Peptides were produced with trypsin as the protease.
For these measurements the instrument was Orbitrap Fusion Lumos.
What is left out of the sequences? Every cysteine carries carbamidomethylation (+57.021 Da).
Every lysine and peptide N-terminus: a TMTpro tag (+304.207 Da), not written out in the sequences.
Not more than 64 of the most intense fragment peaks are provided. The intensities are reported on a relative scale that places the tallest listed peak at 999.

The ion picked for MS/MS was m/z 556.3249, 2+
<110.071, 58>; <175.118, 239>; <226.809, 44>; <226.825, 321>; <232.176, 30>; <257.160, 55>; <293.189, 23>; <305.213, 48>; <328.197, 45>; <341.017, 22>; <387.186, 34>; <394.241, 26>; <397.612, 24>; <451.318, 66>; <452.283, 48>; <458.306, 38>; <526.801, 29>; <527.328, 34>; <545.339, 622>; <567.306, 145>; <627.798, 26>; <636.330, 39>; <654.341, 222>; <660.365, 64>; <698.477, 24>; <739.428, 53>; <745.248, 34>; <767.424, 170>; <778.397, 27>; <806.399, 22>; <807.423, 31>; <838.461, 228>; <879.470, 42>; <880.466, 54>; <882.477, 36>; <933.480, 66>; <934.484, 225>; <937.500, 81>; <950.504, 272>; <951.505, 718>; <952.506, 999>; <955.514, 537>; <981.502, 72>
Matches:
1. FDSLAVR [secure]
PTMs: only the fixed ones | Calculated monoisotopic mass: 1110.6358 Da | Precursor mass error: -0.5 ppm | Backbone bonds with an ion: 6 of 6 | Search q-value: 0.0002 | Precursor neutral mass: 1110.635 Da | Residues the ladder does not order: none
Peak annotations: [(545.339, "y5"), (175.118, "y1"), (838.461, "b5"), (654.341, "b3"), (767.424, "b4"), (567.306, "b2"), (660.365, "y6"), (257.160, "y2-17"), (739.428, "a4"), (305.213, "cleaved tag"), (452.283, "b1"), (328.197, "y3-17"), (636.330, "b3-18"), (458.306, "y4"), (527.328, "y5-18"), (387.186, "internal DSLA")]